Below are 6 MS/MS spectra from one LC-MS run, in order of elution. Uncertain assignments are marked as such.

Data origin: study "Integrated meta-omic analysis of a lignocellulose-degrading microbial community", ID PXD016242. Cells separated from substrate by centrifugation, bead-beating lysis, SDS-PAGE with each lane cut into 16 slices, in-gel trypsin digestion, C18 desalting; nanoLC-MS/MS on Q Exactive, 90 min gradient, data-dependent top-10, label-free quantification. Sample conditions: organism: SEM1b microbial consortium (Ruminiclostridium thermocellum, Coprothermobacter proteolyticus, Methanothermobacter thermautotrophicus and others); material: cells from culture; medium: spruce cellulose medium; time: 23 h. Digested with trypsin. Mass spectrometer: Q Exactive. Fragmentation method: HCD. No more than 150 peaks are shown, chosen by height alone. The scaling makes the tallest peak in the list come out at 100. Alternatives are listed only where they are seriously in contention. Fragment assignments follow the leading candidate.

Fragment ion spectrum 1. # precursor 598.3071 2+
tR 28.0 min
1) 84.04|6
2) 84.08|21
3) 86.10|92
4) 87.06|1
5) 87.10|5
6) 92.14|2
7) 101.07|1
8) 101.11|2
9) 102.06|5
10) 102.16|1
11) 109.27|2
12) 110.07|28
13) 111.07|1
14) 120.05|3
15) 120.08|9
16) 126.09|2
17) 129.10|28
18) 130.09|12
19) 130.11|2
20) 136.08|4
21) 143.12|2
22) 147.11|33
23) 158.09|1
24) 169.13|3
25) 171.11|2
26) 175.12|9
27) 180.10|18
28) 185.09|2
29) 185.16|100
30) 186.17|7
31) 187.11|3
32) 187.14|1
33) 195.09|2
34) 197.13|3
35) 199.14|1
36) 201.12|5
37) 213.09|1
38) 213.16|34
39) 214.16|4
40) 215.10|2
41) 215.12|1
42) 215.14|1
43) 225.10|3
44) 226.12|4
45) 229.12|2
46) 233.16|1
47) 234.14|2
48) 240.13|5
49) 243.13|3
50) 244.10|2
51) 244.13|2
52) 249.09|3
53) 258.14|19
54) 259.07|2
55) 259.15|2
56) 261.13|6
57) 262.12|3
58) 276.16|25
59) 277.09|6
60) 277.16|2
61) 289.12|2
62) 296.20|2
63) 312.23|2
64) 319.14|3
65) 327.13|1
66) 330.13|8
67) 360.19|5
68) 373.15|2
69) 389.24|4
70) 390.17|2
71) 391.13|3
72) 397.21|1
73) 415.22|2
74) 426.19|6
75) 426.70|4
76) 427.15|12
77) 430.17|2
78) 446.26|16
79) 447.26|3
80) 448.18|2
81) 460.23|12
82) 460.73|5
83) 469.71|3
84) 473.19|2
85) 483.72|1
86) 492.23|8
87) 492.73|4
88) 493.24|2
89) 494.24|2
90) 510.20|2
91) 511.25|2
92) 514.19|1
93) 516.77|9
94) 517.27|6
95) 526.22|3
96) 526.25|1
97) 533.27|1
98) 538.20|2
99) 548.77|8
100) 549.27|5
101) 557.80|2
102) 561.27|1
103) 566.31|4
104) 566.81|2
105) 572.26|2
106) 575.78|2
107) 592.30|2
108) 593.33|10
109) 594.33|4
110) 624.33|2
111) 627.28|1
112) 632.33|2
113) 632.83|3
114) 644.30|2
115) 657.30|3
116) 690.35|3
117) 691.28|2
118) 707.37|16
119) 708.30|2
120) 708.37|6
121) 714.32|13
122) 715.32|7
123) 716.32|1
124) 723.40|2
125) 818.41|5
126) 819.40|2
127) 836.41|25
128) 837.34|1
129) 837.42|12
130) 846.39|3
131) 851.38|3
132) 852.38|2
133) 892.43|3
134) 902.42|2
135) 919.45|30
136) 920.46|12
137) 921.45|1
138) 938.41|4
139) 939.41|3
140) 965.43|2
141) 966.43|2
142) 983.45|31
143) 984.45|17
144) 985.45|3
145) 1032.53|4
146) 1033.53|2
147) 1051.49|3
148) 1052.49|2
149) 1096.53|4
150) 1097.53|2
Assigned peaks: no ion series assigned
Leading candidate: none found
Observed mass: 1194.600 Da

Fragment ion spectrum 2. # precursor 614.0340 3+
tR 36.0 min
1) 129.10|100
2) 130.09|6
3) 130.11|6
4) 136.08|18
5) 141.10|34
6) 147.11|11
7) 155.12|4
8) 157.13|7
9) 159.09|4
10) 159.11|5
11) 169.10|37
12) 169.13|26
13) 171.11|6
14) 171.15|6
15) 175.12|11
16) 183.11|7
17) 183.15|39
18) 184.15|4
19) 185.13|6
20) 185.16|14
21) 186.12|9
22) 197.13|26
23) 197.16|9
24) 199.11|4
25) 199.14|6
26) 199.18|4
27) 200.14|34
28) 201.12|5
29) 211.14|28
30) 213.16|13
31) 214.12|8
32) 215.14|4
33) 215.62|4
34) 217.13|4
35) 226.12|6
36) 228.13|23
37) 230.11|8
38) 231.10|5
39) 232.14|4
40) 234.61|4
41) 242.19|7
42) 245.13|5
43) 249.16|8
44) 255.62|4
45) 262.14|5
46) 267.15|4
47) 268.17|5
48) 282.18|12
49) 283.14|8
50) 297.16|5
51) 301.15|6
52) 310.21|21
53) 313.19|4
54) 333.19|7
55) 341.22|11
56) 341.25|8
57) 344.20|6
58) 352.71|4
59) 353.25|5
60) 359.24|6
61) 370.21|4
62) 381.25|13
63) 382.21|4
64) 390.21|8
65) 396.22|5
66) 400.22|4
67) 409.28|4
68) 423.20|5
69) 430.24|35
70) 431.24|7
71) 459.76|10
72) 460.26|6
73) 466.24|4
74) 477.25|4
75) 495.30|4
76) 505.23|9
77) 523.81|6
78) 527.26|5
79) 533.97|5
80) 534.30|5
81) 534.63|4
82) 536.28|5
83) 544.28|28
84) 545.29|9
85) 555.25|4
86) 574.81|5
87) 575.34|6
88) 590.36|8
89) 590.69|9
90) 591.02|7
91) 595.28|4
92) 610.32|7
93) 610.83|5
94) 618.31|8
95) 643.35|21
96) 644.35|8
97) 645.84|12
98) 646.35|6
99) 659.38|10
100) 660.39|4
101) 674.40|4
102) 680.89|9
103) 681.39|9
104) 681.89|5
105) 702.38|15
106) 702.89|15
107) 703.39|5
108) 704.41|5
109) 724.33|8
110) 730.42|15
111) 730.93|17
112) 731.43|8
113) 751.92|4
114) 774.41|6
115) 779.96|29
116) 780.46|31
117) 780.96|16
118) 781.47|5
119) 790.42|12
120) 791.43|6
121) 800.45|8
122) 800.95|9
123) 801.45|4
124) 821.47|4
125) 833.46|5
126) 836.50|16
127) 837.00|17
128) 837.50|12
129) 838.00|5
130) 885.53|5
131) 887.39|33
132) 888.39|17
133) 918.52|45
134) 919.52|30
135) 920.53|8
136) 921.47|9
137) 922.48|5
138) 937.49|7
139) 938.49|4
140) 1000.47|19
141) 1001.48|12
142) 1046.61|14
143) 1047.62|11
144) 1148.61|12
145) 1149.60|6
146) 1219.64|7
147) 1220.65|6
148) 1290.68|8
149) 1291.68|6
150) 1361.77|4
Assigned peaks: 147.11 [y1+ +K] | 333.19 [y2+ +W] | 390.21 [y3+ +G] | 575.34 [y4+ +K(+57.02)] | 674.40 [y5+ +V] | 821.47 [y6+ +F] | 918.52 [y7+ +P] | 459.76 [y7++] | 1046.61 [y8+ +K] | 523.81 [y8++] | 680.89 [y11++ +NSI] | 730.42 [y12++ +V] | 779.96 [y13++ +V] | 836.50 [y14++ +I] | 169.10 [b2+ +AP] | 282.18 [b3+ +I] | 381.25 [b4+ +V] | 129.10 [y1-H2O+] | 130.09 [y1-NH3+] | 141.10 [a2+] | 353.25 [a4+] | 283.14 [internal-VNS-H2O] | 301.15 [internal-VNS] | 310.21 [internal-PIV] | 313.19 [internal-VVN] | 344.20 [internal-PFV] | 400.22 [internal-VVNS] | 409.28 [internal-PIVV] | 159.09 [imm W] | 130.11 [y1-H2O+ isotope] | 460.26 [y7++ isotope] | 681.39 [y11++ isotope] | 681.89 [y11++ 2nd isotope] | 730.93 [y12++ isotope] | 731.43 [y12++ 2nd isotope] | 780.46 [y13++ isotope] | 780.96 [y13++ 2nd isotope] | 781.47 [y13++ 3rd isotope] | 837.00 [y14++ isotope] | 837.50 [y14++ 2nd isotope] | 838.00 [y14++ 3rd isotope] | 919.52 [y7+ isotope] | 920.53 [y7+ 2nd isotope] | 1047.62 [y8+ isotope]
Leading candidate: APIVVNSIKPFVK(+57.02)GWK (moderate)
Observed mass: 1839.080 Da

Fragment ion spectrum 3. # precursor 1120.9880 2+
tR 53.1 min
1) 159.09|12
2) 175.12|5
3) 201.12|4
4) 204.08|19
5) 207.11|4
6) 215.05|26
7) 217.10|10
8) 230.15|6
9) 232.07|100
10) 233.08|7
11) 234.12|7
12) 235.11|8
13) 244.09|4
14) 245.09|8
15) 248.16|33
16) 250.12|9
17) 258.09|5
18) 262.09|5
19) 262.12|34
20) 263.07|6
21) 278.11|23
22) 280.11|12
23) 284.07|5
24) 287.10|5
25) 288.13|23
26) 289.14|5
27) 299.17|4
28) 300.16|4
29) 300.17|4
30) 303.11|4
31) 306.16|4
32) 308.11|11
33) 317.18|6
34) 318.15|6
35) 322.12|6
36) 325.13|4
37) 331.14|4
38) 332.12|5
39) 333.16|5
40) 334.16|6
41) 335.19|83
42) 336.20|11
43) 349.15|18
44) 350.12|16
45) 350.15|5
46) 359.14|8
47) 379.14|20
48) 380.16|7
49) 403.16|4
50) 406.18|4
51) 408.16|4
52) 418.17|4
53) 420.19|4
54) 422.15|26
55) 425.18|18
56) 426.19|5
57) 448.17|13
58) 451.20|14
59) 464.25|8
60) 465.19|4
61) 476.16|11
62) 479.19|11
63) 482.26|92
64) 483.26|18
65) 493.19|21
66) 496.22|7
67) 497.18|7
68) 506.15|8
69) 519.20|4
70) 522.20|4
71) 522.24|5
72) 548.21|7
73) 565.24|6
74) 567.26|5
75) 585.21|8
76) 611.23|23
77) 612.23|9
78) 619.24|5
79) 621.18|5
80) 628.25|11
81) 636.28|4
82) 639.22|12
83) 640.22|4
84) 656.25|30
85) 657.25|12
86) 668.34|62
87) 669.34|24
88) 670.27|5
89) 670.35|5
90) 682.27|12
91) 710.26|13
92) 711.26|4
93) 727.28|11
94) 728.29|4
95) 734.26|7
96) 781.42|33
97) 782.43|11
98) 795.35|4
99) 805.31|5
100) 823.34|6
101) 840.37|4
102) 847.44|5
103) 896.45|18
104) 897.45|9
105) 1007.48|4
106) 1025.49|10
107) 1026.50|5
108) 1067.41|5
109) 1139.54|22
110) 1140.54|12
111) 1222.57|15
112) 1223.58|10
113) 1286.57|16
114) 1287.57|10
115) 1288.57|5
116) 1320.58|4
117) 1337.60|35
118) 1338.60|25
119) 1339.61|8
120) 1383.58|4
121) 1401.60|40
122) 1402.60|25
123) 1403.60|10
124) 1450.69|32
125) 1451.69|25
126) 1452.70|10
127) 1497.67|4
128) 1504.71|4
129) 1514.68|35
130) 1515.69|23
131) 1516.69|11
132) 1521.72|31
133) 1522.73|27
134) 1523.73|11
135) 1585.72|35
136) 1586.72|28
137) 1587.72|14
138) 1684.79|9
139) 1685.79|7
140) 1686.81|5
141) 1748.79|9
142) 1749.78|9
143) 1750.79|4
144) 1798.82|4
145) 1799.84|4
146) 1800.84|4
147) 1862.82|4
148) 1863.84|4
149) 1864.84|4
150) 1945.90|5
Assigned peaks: 248.16 [y2+ +TK] | 335.19 [y3+ +S] | 482.26 [y4+ +F] | 668.34 [y5+ +W] | 781.42 [y6+ +L] | 896.45 [y7+ +D] | 1025.49 [y8+ +Q(+0.98)] | 1139.54 [y9+ +N] | 1286.57 [y10+ +M(+15.99)] | 1401.60 [y11+ +D] | 1514.68 [y12+ +L] | 1585.72 [y13+ +A] | 1748.79 [y14+ +Y] | 1862.82 [y15+ +N] | 232.07 [b2+ +AC(+57.02)] | 379.14 [b3+ +F] | 493.19 [b4+ +N] | 656.25 [b5+ +Y] | 727.28 [b6+ +A] | 840.37 [b7+ +L] | 230.15 [y2-H2O+] | 317.18 [y3-H2O+] | 464.25 [y4-H2O+] | 1007.48 [y8-H2O+] | 1222.57 [y10-CH4SO+] | 1337.60 [y11-CH4SO+] | 1383.58 [y11-H2O+] | 1450.69 [y12-CH4SO+] | 1521.72 [y13-CH4SO+] | 1684.79 [y14-CH4SO+] | 1798.82 [y15-CH4SO+] | 1945.90 [y16-CH4SO+] | 476.16 [b4-NH3+] | 639.22 [b5-NH3+] | 710.26 [b6-NH3+] | 823.34 [b7-NH3+] | 204.08 [a2+] | 465.19 [a4+] | 628.25 [a5+] | 207.11 [internal-YA-CO] | 234.12 [internal-FN-CO] | 235.11 [internal-YA] | 244.09 [internal-NQ(+0.98)] | 250.12 [internal-NY-CO] | 262.09 [internal-M(+15.99)N] | 262.12 [internal-FN] | 263.07 [internal-DM(+15.99)] | 278.11 [internal-NY] | 280.11 [internal-C(+57.02)F-CO] | 300.16 [internal-ALD] | 300.17 [internal-LW] | 306.16 [internal-WF-CO] | 308.11 [internal-C(+57.02)F] | 334.16 [internal-WF] | 349.15 [internal-NYA] | 422.15 [internal-C(+57.02)FN] | 425.18 [internal-FNY] | 496.22 [internal-FNYA] | 506.15 [internal-DM(+15.99)NQ(+0.98)] | 522.24 [internal-WFST] | 585.21 [internal-C(+57.02)FNY] | 159.09 [imm W] | 233.08 [b2+ isotope] | 336.20 [y3+ isotope] | 350.15 [internal-NYA isotope] | 426.19 [internal-FNY isotope] | 483.26 [y4+ isotope] | 640.22 [b5-NH3+ isotope] | 657.25 [b5+ isotope] | 669.34 [y5+ isotope] | 670.35 [y5+ 2nd isotope] | 711.26 [b6-NH3+ isotope] | 728.29 [b6+ isotope] | 782.43 [y6+ isotope] | 897.45 [y7+ isotope] | 1026.50 [y8+ isotope] | 1140.54 [y9+ isotope] | 1223.58 [y10-CH4SO+ isotope] | 1287.57 [y10+ isotope] | 1288.57 [y10+ 2nd isotope] | 1338.60 [y11-CH4SO+ isotope] | 1339.61 [y11-CH4SO+ 2nd isotope] | 1402.60 [y11+ isotope] | 1403.60 [y11+ 2nd isotope] | 1451.69 [y12-CH4SO+ isotope] | 1452.70 [y12-CH4SO+ 2nd isotope] | 1515.69 [y12+ isotope] | 1516.69 [y12+ 2nd isotope] | 1522.73 [y13-CH4SO+ isotope] | 1523.73 [y13-CH4SO+ 2nd isotope] | 1586.72 [y13+ isotope] | 1587.72 [y13+ 2nd isotope] | 1685.79 [y14-CH4SO+ isotope] | 1686.81 [y14-CH4SO+ 2nd isotope] | 1749.78 [y14+ isotope] | 1750.79 [y14+ 2nd isotope] | 1799.84 [y15-CH4SO+ isotope] | 1800.84 [y15-CH4SO+ 2nd isotope] | 1863.84 [y15+ isotope] | 1864.84 [y15+ 2nd isotope]
Leading candidate: AC(+57.02)FNYALDM(+15.99)NQ(+0.98)DLWFSTK (high)
Calculated mass: 2239.9554 Da
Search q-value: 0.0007
Observed mass: 2239.961 Da

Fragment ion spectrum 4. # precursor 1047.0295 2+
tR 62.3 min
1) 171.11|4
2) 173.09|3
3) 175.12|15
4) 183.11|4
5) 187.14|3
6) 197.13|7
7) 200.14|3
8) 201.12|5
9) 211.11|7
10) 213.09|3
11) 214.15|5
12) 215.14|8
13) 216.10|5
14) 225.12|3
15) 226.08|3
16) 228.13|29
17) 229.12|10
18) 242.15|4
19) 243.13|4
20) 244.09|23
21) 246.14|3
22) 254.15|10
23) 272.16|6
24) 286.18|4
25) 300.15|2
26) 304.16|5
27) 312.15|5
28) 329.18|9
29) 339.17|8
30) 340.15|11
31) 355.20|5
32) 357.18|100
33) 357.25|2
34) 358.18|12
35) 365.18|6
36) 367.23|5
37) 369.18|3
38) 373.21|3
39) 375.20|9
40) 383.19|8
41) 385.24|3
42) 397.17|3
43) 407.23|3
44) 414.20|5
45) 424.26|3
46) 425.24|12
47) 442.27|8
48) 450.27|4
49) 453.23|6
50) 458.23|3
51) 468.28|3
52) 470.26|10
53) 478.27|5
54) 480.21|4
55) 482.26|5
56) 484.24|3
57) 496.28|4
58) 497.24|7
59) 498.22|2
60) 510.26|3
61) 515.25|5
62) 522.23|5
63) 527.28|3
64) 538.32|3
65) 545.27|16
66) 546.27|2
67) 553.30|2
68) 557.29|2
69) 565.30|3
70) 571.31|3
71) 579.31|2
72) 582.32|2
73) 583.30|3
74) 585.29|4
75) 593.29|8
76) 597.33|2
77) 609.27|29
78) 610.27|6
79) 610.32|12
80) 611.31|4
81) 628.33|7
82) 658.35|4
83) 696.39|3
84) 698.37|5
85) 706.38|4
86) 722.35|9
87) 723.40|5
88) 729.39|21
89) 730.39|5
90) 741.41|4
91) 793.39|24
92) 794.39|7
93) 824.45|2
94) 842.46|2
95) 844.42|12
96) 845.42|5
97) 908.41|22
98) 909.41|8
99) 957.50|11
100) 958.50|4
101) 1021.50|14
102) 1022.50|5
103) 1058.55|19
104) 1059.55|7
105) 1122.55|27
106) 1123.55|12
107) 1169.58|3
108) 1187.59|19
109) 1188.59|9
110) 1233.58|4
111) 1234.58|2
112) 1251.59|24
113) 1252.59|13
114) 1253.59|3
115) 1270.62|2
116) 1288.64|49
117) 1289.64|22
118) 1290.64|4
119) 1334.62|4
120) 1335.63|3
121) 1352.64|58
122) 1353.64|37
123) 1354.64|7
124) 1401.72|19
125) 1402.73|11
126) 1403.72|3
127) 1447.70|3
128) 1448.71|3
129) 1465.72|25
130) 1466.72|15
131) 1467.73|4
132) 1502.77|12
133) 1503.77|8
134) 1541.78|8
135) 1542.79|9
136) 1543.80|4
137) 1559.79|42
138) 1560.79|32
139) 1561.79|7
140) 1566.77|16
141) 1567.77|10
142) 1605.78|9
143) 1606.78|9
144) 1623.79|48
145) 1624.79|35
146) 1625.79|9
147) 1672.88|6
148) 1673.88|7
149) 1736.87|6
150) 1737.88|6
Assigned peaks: 175.12 [y1+ +R] | 304.16 [y2+ +E] | 375.20 [y3+ +A] | 522.23 [y4+ +M(+15.99)] | 609.27 [y5+ +S] | 722.35 [y6+ +I] | 793.39 [y7+ +A] | 908.41 [y8+ +D] | 1021.50 [y9+ +L] | 1122.55 [y10+ +T] | 1251.59 [y11+ +E] | 1352.64 [y12+ +T] | 1465.72 [y13+ +L] | 1566.77 [y14+ +T] | 1623.79 [y15+ +G] | 1736.87 [y16+ +I] | 228.13 [b2+ +LN] | 357.18 [b3+ +Q(+0.98)] | 470.26 [b4+ +I] | 527.28 [b5+ +G] | 628.33 [b6+ +T] | 741.41 [b7+ +L] | 842.46 [b8+ +T] | 458.23 [y4-CH4SO+] | 545.27 [y5-CH4SO+] | 658.35 [y6-CH4SO+] | 729.39 [y7-CH4SO+] | 844.42 [y8-CH4SO+] | 957.50 [y9-CH4SO+] | 1058.55 [y10-CH4SO+] | 1187.59 [y11-CH4SO+] | 1233.58 [y11-H2O+] | 1288.64 [y12-CH4SO+] | 1334.62 [y12-H2O+] | 1401.72 [y13-CH4SO+] | 1447.70 [y13-H2O+] | 1502.77 [y14-CH4SO+] | 1559.79 [y15-CH4SO+] | 1605.78 [y15-H2O+] | 1672.88 [y16-CH4SO+] | 211.11 [b2-NH3+] | 339.17 [b3-H2O+] | 340.15 [b3-NH3+] | 453.23 [b4-NH3+] | 510.26 [b5-NH3+] | 610.32 [b6-H2O+] | 611.31 [b6-NH3+] | 723.40 [b7-H2O+] | 824.45 [b8-H2O+] | 200.14 [a2+] | 329.18 [a3+] | 442.27 [a4+] | 171.11 [internal-IG] | 183.11 [internal-IS-H2O] | 187.14 [internal-TL-CO] | 197.13 [internal-TL-H2O] | 201.12 [internal-IS] | 215.14 [internal-TL] | 216.10 [internal-NQ(+0.98)-CO] | 229.12 [internal-LD] | 243.13 [internal-Q(+0.98)I] | 244.09 [internal-NQ(+0.98)] | 254.15 [internal-IGT-H2O] | 272.16 [internal-IGT] | 300.15 [internal-Q(+0.98)IG] | 373.21 [internal-GTLT] | 385.24 [internal-IGTL] | 414.20 [internal-NQ(+0.98)IG] | 358.18 [b3+ isotope] | 546.27 [y5-CH4SO+ isotope] | 610.27 [y5+ isotope] | 730.39 [y7-CH4SO+ isotope] | 794.39 [y7+ isotope] | 845.42 [y8-CH4SO+ isotope] | 909.41 [y8+ isotope] | 958.50 [y9-CH4SO+ isotope] | 1022.50 [y9+ isotope] | 1059.55 [y10-CH4SO+ isotope] | 1123.55 [y10+ isotope] | 1188.59 [y11-CH4SO+ isotope] | 1234.58 [y11-H2O+ isotope] | 1252.59 [y11+ isotope] | 1253.59 [y11+ 2nd isotope] | 1289.64 [y12-CH4SO+ isotope] | 1290.64 [y12-CH4SO+ 2nd isotope] | 1335.63 [y12-H2O+ isotope] | 1353.64 [y12+ isotope] | 1354.64 [y12+ 2nd isotope] | 1402.73 [y13-CH4SO+ isotope] | 1403.72 [y13-CH4SO+ 2nd isotope] | 1448.71 [y13-H2O+ isotope] | 1466.72 [y13+ isotope] | 1467.73 [y13+ 2nd isotope] | 1503.77 [y14-CH4SO+ isotope] | 1560.79 [y15-CH4SO+ isotope] | 1561.79 [y15-CH4SO+ 2nd isotope] | 1567.77 [y14+ isotope] | 1606.78 [y15-H2O+ isotope] | 1624.79 [y15+ isotope] | 1625.79 [y15+ 2nd isotope] | 1673.88 [y16-CH4SO+ isotope] | 1737.88 [y16+ isotope]
Leading candidate: LNQ(+0.98)IGTLTETLDAISM(+15.99)AER (moderate) or LN(+0.98)QIGTLTETLDAISM(+15.99)AER (very low)
These differ only in where the modification sits.
Observed mass: 2092.044 Da

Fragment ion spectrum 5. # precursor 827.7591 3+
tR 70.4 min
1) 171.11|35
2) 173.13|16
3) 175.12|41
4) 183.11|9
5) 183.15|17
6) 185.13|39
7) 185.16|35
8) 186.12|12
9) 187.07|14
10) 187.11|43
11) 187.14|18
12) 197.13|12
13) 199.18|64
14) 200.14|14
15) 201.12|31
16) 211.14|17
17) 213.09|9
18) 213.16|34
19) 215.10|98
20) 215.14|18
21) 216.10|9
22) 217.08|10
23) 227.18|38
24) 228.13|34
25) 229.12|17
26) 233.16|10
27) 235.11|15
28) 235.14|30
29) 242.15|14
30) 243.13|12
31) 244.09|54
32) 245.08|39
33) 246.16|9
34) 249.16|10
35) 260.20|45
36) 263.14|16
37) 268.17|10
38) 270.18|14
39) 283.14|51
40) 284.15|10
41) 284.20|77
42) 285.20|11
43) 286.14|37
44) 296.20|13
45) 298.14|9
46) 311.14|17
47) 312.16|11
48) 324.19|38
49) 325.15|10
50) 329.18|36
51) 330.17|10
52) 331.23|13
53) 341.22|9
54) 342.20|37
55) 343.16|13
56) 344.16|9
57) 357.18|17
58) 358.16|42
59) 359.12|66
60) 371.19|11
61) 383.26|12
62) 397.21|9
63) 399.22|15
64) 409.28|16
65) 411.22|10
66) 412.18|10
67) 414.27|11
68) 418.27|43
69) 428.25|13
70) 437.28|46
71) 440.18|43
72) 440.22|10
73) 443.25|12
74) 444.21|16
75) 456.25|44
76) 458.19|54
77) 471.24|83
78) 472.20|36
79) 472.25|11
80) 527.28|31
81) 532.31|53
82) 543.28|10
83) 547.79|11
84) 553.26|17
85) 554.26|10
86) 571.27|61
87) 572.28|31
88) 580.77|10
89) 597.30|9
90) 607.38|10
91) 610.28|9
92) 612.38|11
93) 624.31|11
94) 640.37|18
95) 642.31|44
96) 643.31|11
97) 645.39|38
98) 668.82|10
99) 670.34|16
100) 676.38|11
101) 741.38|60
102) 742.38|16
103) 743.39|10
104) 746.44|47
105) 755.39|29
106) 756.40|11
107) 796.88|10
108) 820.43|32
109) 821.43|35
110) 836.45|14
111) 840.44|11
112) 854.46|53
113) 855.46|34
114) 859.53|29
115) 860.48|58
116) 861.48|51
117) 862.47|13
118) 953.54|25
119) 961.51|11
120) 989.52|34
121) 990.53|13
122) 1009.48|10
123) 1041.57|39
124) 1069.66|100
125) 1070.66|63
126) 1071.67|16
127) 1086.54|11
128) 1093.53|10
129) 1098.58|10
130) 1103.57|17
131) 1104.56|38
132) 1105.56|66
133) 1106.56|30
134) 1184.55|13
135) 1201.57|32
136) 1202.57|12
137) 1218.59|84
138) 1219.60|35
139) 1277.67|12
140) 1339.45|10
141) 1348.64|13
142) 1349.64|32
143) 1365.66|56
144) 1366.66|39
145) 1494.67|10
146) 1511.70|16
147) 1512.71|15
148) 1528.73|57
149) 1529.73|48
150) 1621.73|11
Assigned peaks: 260.20 [y2+ +LK] | 331.23 [y3+ +A] | 418.27 [y4+ +S] | 532.31 [y5+ +N] | 645.39 [y6+ +L] | 746.44 [y7+ +T] | 860.48 [y8+ +N] | 989.52 [y9+ +E] | 1103.57 [y10+ +N] | 1218.59 [y11+ +N(+0.98)] | 1365.66 [y12+ +F] | 1528.73 [y13+ +Y] | 215.10 [b2+ +VD] | 286.14 [b3+ +A] | 343.16 [b4+ +G] | 458.19 [b5+ +D] | 571.27 [b6+ +I] | 670.34 [b7+ +V] | 741.38 [b8+ +A] | 854.46 [b9+ +L] | 201.12 [y4-NH3++] | 1086.54 [y10-NH3+] | 543.28 [y10-H2O++] | 1201.57 [y11-NH3+] | 1348.64 [y12-NH3+] | 1511.70 [y13-NH3+] | 325.15 [b4-H2O+] | 440.18 [b5-H2O+] | 553.26 [b6-H2O+] | 836.45 [b9-H2O+] | 187.11 [a2+] | 244.09 [internal-DAG] | 284.20 [internal-IVA] | 329.18 [internal-NTL] | 357.18 [internal-AGDI] | 359.12 [internal-N(+0.98)NE] | 383.26 [internal-VALV] | 399.22 [internal-DIVA] | 285.20 [internal-IVA isotope] | 572.28 [b6+ isotope] | 742.38 [b8+ isotope] | 855.46 [b9+ isotope] | 861.48 [y8+ isotope] | 990.53 [y9+ isotope] | 1202.57 [y11-NH3+ isotope] | 1219.60 [y11+ isotope] | 1366.66 [y12+ isotope] | 1512.71 [y13-NH3+ isotope] | 1529.73 [y13+ isotope]
Leading candidate: VDAGDIVALVYFN(+0.98)NENTLNSALK (low) or VDAGDIVALVYFNN(+0.98)ENTLNSALK (low)
These differ only in where the modification sits.
Observed mass: 2480.255 Da

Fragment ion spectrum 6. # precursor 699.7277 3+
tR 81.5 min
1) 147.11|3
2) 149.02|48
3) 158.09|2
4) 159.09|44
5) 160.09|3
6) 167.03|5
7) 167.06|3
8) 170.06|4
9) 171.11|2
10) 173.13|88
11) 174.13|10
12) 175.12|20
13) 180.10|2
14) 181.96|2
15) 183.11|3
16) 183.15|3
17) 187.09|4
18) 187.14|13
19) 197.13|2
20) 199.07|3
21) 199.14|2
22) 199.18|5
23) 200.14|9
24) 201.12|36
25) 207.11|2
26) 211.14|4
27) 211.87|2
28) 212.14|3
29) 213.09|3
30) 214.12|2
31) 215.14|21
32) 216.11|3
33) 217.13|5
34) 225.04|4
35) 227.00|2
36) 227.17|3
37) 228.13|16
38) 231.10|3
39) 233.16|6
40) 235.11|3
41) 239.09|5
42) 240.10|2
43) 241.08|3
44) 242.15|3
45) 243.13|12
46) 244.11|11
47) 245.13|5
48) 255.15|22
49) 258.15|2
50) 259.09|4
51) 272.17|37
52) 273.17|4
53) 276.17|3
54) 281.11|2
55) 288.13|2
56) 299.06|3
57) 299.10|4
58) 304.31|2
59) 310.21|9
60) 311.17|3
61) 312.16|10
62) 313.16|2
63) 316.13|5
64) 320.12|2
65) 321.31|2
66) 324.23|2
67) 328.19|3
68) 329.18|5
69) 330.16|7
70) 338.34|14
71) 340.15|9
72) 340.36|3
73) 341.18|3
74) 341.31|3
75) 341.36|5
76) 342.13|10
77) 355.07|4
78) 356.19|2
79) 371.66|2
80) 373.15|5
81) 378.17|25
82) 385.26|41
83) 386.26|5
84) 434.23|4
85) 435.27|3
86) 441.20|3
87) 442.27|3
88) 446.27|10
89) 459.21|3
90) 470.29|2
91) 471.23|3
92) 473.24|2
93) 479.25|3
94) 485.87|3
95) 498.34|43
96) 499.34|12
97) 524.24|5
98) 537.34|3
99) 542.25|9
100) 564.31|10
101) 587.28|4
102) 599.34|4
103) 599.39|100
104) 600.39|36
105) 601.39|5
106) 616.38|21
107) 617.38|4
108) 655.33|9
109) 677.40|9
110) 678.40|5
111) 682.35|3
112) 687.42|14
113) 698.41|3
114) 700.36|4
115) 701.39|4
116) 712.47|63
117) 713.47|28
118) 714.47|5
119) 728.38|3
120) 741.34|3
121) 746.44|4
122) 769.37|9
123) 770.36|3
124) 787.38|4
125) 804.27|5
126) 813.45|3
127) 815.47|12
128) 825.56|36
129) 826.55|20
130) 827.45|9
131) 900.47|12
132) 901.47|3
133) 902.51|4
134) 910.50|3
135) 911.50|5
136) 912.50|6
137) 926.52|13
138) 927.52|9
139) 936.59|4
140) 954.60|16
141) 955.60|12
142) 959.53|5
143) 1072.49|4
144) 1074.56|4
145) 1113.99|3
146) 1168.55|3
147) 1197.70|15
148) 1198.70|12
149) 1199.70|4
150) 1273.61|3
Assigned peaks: no ion series assigned
Leading candidate: unidentified
Observed mass: 2096.161 Da